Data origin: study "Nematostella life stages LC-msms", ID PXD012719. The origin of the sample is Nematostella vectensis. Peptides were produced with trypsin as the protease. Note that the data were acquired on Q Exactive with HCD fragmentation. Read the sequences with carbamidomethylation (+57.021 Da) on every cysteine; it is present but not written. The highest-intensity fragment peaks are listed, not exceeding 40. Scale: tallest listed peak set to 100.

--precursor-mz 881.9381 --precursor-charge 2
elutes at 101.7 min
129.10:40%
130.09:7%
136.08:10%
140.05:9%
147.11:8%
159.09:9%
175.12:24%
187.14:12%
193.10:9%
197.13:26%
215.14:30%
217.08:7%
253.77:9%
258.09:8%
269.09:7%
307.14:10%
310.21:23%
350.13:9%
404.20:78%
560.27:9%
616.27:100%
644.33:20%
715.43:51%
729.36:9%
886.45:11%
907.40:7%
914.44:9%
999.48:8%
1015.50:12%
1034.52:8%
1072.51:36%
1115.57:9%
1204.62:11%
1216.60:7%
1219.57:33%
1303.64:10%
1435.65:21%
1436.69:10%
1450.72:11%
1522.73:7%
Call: ITLSEFGTNALPDPCK
Match probability: 99%
Modified residues: only the fixed ones
Formula: C77H123N19O26S
Calculated mass: 1761.8607 Da
Explained intensity: 63%
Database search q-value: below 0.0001
Protein: Uncharacterized protein (NEMVEDRAFT_v1g222532, A7T5C2)
Species: Nematostella vectensis
Neutral mass: 1761.862 Da
Fragment ions:
129.10:40% = y1-18
130.09:7% = y1-17
136.08:10% = none
140.05:9% = none
147.11:8% = y1
159.09:9% = none
175.12:24% = none
187.14:12% = a2
193.10:9% = none
197.13:26% = b2-18
215.14:30% = b2
217.08:7% = int(SE)
253.77:9% = none
258.09:8% = int(PC)
269.09:7% = none
307.14:10% = y2
310.21:23% = b3-18
350.13:9% = none
404.20:78% = y3
560.27:9% = none
616.27:100% = y5
644.33:20% = none
715.43:51% = none
729.36:9% = y6
886.45:11% = none
907.40:7% = none
914.44:9% = y8
999.48:8% = none
1015.50:12% = none
1034.52:8% = b10
1072.51:36% = y10
1115.57:9% = none
1204.62:11% = none
1216.60:7% = none
1219.57:33% = y11
1303.64:10% = none
1435.65:21% = y13
1436.69:10% = none
1450.72:11% = none
1522.73:7% = none